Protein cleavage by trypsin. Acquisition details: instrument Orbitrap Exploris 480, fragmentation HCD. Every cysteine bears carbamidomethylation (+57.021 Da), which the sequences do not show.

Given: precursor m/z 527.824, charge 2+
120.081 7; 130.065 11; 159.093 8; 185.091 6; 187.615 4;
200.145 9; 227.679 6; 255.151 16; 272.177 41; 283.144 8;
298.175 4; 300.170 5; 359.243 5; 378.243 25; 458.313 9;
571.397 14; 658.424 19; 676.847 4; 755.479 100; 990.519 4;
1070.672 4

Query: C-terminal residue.
Arginine, symbol R.

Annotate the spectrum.
y3+ +LAR = 359.243, y4+ +V = 458.313, y5+ +L = 571.397, y6+ +S = 658.424, y7+ +P = 755.479, y7++ = 378.243, b2+ +WL = 300.170, a2+ = 272.177, internal-PS = 185.091, internal-LPS = 298.175, imm(W) = 159.093

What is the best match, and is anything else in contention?
WLPSLVLAR
Estimated confidence: confident, 99%
Alternatives: none